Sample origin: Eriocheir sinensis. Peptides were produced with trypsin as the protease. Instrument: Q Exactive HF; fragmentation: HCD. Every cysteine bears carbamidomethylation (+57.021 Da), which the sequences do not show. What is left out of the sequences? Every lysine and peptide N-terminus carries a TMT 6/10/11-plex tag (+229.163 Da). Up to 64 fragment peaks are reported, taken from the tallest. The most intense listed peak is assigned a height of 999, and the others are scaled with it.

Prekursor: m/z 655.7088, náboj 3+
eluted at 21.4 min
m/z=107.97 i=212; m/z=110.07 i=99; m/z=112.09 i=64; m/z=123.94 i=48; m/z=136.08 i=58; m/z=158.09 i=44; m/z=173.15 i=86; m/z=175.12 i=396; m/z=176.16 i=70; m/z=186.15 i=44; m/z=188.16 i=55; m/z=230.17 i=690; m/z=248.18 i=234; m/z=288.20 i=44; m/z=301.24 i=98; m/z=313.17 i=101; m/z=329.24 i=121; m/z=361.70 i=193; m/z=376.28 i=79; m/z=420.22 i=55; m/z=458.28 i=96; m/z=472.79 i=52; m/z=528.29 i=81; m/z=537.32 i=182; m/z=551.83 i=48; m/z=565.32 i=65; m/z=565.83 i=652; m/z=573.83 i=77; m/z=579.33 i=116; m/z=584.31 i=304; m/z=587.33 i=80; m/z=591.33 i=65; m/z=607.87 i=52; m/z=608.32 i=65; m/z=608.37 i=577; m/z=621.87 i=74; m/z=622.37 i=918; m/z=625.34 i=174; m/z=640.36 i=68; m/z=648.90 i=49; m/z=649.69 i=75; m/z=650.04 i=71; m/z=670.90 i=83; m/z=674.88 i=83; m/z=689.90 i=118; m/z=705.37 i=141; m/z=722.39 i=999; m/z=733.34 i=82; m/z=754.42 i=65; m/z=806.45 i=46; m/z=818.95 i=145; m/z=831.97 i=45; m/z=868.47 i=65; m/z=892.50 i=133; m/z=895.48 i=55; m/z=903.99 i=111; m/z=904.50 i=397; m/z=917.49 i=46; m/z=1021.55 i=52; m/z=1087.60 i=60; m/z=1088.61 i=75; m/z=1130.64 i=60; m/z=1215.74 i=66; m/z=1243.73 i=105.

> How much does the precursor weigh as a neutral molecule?
Multiplying (m/z − 1.00728) by 3 gives a neutral mass of 1964.105 Da.

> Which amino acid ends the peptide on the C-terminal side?
Residue: arginine (R).

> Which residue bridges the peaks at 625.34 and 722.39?
Gap: 97.05 | Match: proline (P) | Residue mass: 97.05

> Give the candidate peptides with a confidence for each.
VEEKEGIPPPQQR
Match confidence: confident, 99%

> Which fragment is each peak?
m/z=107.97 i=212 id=unassigned; m/z=110.07 i=99 id=unassigned; m/z=112.09 i=64 id=R-NH3 immonium; m/z=123.94 i=48 id=unassigned; m/z=136.08 i=58 id=unassigned; m/z=158.09 i=44 id=y1-NH3; m/z=173.15 i=86 id=unassigned; m/z=175.12 i=396 id=y1; m/z=176.16 i=70 id=unassigned; m/z=186.15 i=44 id=unassigned; m/z=188.16 i=55 id=unassigned; m/z=230.17 i=690 id=tag ion; m/z=248.18 i=234 id=unassigned; m/z=288.20 i=44 id=unassigned; m/z=301.24 i=98 id=a1; m/z=313.17 i=101 id=y5 2+; m/z=329.24 i=121 id=b1; m/z=361.70 i=193 id=y6 2+; m/z=376.28 i=79 id=unassigned; m/z=420.22 i=55 id=internal PPPQ; m/z=458.28 i=96 id=b2; m/z=472.79 i=52 id=b4 2+; m/z=528.29 i=81 id=y4; m/z=537.32 i=182 id=b5 2+; m/z=551.83 i=48 id=unassigned; m/z=565.32 i=65 id=unassigned; m/z=565.83 i=652 id=b6 2+; m/z=573.83 i=77 id=unassigned; m/z=579.33 i=116 id=unassigned; m/z=584.31 i=304 id=unassigned; m/z=587.33 i=80 id=b3; m/z=591.33 i=65 id=unassigned; m/z=607.87 i=52 id=unassigned; m/z=608.32 i=65 id=y5-NH3; m/z=608.37 i=577 id=unassigned; m/z=621.87 i=74 id=unassigned; m/z=622.37 i=918 id=b7 2+; m/z=625.34 i=174 id=y5; m/z=640.36 i=68 id=unassigned; m/z=648.90 i=49 id=unassigned; m/z=649.69 i=75 id=unassigned; m/z=650.04 i=71 id=precursor-NH3 3+; m/z=670.90 i=83 id=b8 2+; m/z=674.88 i=83 id=unassigned; m/z=689.90 i=118 id=y10 2+; m/z=705.37 i=141 id=y6-NH3; m/z=722.39 i=999 id=y6; m/z=733.34 i=82 id=unassigned; m/z=754.42 i=65 id=y11 2+; m/z=806.45 i=46 id=unassigned; m/z=818.95 i=145 id=y12 2+; m/z=831.97 i=45 id=b11 2+; m/z=868.47 i=65 id=unassigned; m/z=892.50 i=133 id=y8; m/z=895.48 i=55 id=unassigned; m/z=903.99 i=111 id=unassigned; m/z=904.50 i=397 id=unassigned; m/z=917.49 i=46 id=unassigned; m/z=1021.55 i=52 id=y9; m/z=1087.60 i=60 id=unassigned; m/z=1088.61 i=75 id=unassigned; m/z=1130.64 i=60 id=b6; m/z=1215.74 i=66 id=a7; m/z=1243.73 i=105 id=b7.

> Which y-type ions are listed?
y1, y4, y5, y6, y8, y9, y10, y11 and y12.

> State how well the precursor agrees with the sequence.
The theoretical value, m/z 655.7105, yields a relative error of -2.6 ppm.

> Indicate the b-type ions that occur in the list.
b1, b2, b3, b4, b5, b6, b7, b8 and b11.